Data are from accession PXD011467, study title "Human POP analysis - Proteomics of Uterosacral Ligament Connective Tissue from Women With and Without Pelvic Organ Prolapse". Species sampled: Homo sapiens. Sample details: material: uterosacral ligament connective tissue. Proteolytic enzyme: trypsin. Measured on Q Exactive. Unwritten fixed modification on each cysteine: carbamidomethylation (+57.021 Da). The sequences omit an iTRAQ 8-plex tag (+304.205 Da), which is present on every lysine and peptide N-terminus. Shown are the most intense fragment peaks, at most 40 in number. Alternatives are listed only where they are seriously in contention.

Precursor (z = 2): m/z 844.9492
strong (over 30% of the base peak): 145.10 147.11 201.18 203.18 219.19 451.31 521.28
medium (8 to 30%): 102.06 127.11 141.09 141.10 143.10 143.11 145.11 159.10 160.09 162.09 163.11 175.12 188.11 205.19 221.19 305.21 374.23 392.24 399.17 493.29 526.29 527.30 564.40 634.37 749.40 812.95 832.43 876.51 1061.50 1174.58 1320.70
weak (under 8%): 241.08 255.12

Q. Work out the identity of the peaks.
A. 451.31 = y1; 564.40 = y2; 392.24 = b1; 521.28 = b2; 634.37 = b3; 749.40 = b4; 832.43 = b5-CH4SO; 1061.50 = b7-CH4SO; 1174.58 = b8-CH4SO; 493.29 = a2; 812.95 = parent-CH4SO++; 102.06 = Imm-E; 305.21 = tag ion

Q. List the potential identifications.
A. SEIDM[Oxidation]NDIK [confident, 99%]

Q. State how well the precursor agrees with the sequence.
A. m/z (calc) = 844.9529; error = -4.4 ppm.

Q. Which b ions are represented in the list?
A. b1, b2, b3 and b4.

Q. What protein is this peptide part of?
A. Annexin A1 (ANXA1, P04083), residues 304 to 312.